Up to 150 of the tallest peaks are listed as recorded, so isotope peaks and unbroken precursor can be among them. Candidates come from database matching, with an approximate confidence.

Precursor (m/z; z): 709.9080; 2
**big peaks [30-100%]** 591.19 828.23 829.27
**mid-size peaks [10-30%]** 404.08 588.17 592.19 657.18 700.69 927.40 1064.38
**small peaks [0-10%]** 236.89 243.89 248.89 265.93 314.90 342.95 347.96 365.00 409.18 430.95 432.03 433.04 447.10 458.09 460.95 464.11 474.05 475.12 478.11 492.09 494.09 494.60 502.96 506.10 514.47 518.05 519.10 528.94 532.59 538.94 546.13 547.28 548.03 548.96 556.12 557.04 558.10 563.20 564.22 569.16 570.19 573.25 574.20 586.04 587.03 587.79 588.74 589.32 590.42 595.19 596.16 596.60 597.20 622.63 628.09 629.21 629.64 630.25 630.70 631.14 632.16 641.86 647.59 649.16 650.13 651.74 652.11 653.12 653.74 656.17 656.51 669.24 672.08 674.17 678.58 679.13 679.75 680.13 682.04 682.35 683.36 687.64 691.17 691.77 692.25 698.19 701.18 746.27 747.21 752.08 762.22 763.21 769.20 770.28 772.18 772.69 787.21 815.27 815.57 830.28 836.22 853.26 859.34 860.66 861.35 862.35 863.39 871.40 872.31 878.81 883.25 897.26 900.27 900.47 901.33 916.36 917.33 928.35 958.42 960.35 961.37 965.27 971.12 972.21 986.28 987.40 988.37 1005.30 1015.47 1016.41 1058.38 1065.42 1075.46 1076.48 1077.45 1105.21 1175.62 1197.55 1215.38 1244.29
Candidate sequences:
  LLQHVPVLDTGAR 0.99
Mods: none
Explained intensity: 51%
Bonds covered: 6 of 12
Neutral mass: 1417.801 Da
Residues whose order the peaks leave open: L1-Q3, P6-V7, T10-R13
Peak assignments: 404.08 [y4+] | 492.09 [b4+] | 519.10 [y5+] | 563.20 [a5+] | 587.79 [y11-H2O++ or b11++] | 591.19 [b5+] | 592.19 [b5+ iso1] | 632.16 [y6+] | 700.69 [parent-H2O++] | 828.23 [y8+] | 829.27 [y8+ iso1] | 900.47 [b8+] | 927.40 [y9+] | 928.35 [y9+ iso1] | 987.40 [a9+] | 1015.47 [b9+] | 1016.41 [b9+ iso1] | 1064.38 [y10+] | 1065.42 [y10+ iso1]

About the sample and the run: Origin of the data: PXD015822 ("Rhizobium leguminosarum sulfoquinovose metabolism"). This one is from Rhizobium cf. leguminosarum. The sample: material: whole cell lysate; treatment: sulfoquinovose. Digestion enzyme: trypsin. Instrument used: LTQ Orbitrap Elite. Fragmentation used: CID. Fragment tolerance: 0.5 m/z.